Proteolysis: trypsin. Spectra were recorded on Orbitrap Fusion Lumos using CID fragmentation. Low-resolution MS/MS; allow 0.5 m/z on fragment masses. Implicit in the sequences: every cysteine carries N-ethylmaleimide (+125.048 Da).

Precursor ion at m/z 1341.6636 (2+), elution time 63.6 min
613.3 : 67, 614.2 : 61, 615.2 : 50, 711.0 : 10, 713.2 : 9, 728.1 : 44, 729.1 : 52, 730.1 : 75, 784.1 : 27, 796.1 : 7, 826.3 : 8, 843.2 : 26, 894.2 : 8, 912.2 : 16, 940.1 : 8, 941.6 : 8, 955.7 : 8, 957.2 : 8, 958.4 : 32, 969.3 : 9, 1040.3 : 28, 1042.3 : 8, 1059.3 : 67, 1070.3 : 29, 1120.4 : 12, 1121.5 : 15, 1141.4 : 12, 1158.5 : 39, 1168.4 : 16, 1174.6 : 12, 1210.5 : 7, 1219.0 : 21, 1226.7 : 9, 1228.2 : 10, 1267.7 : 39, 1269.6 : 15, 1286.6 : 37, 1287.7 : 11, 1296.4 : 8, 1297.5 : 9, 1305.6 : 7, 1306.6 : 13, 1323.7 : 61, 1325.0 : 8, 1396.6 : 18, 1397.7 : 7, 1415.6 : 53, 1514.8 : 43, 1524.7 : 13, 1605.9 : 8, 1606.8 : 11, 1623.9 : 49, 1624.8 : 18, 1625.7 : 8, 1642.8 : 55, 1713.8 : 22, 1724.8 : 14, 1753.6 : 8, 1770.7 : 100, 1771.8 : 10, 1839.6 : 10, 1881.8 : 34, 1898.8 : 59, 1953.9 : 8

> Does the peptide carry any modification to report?
No, nothing to report.

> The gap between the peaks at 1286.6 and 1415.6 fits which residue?
The distance between the peaks is 129.0, which fits the residue mass of glutamate (E), 129.0.

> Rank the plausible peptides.
1. AAEEAAQIQGAQVEQVTDNNGLQAVK, high

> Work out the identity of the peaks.
729.1,y7
784.1,b8
826.3,y8-NH3
843.2,y8
894.2,b9-H2O
912.2,b9
958.4,y9
969.3,b10
1040.3,b11
1042.3,y10-NH3
1059.3,y10
1070.3,y20++
1141.4,y11-NH3 or y22++
1158.5,y11
1168.4,b12
1267.7,b13
1269.6,y12-NH3
1286.6,y12
1287.7,y12 M+1
1396.6,b14
1397.7,b14 M+1
1415.6,y13
1514.8,y14
1524.7,b15
1623.9,b16
1624.8,b16 M+1
1642.8,y15
1713.8,y16
1724.8,b17
1753.6,y17-NH3
1770.7,y17
1771.8,y17 M+1
1839.6,b18
1898.8,y18
1953.9,b19

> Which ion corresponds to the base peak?
It is y17 at m/z 1770.7: the last 17 residues (GAQVEQVTDNNGLQAVK), charge 1+.

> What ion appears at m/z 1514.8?
The peak at m/z 1514.8 is the ion y14, which here means the last 14 residues (VEQVTDNNGLQAVK), charge 1+.